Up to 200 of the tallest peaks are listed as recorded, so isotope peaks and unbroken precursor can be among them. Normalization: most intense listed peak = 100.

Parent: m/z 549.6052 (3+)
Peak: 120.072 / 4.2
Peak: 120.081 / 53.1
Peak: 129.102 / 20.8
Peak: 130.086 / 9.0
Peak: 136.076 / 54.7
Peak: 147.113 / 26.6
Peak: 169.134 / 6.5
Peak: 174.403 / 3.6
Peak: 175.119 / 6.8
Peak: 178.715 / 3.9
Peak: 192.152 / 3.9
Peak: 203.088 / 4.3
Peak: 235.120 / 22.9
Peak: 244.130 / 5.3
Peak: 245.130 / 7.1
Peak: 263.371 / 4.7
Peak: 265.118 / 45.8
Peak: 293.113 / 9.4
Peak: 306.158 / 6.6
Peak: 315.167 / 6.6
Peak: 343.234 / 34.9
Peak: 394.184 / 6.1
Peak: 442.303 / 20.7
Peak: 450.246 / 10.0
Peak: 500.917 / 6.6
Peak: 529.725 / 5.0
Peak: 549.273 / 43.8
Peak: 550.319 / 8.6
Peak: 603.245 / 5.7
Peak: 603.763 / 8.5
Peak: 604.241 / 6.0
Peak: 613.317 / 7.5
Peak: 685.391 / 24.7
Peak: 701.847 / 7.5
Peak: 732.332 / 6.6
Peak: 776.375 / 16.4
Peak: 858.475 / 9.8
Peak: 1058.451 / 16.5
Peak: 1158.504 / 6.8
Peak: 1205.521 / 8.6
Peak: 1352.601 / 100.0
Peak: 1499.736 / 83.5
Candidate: FPERDSTEGADVPVK (almost certain, 99%)
Formula: C71H111N19O26; Theoretical neutral mass: 1645.7948 Da; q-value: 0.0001; Neutral mass: 1645.794 Da; Order not fixed by the main ion series: E3-S6, T7-E8, G9-D11, P13-V14
Peak labels: Imm-F = 120.081 | y1-H2O = 129.102 | y1-NH3 = 130.086 | y1 = 147.113 | b2 = 245.130 | y3 = 343.234 | y4 = 442.303 | y7 = 685.391 | y13²⁺ = 701.847 | b6 = 732.332 | b11 = 1205.521 | y14 = 1499.736

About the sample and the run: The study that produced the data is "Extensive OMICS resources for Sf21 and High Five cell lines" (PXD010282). Species in the dataset: Spodoptera frugiperda and Trichoplusia ni. Sample conditions: strain: High Five; material: cells; extract: tryptic peptides, high pH reversed-phase prefractionated; method: MaxQuant Andromeda peak list, HCD FTMS. Cleaved with trypsin. These are deconvoluted peaks, so an ion of higher charge, the precursor included, can appear at its 1+ m/z.